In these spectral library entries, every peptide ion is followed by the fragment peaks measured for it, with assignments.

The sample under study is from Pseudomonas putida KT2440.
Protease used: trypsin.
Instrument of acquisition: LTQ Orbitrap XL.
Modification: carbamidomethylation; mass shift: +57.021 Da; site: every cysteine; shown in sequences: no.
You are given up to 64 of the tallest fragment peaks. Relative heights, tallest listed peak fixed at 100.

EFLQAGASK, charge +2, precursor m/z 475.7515
722.30[8]
674.38[11] = y7
561.30[12] = y6
544.28[12] = y6-NH3
469.29[4]
433.24[27] = y5
362.20[9] = y4
277.12[2] = b2
272.17[15]
249.12[20] = a2
242.15[4] = int. LQ
234.14[5] = y2
231.11[11]
199.18[18]
187.07[2]
175.12[9]
159.08[12] = int. AS
147.11[6] = y1
136.08[15]
129.10[4] = y1-H2O
120.08[8] = F immonium
110.07[2]
101.07[10] = Q immonium
88.04[2]
86.10[100] = L/I immonium
84.05[2] = E-H2O immonium
70.07[4]
Estimated confidence: high

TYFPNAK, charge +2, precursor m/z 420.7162
576.31[32] = y5
558.31[4]
429.24[32] = y4
359.17[1] = int. FPN
332.19[5] = y3
283.14[9] = int. PNA
265.12[15] = b2
245.13[1] = int. FP
237.12[100] = a2
212.10[4] = int. PN
193.10[3]
192.10[1]
157.13[3]
147.11[1] = y1
136.08[16] = Y immonium
129.10[8] = y1-H2O
120.08[8] = F immonium
101.07[4]
86.10[12]
84.08[3] = K-NH3 immonium
74.06[18] = a1
72.08[14]
70.07[14] = P immonium
Estimated confidence: high

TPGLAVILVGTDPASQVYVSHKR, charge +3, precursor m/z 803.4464
1271.67[32] = y11
1065.56[91]
1020.57[5] = y19^2
985.03[5] = y18^2
944.01[5]
936.00[5]
935.51[25] = y17^2
888.51[5] = y7
878.97[14] = y16^2
822.43[12] = y15^2
792.44[100]
789.44[20] = y6
773.40[17]
772.89[22] = y14^2
636.35[61] = y11^2
629.38[28]
527.31[5] = y4
521.08[30]
498.34[37]
437.19[5]
274.12[45]
210.03[25]
175.12[19] = y1
Estimated confidence: high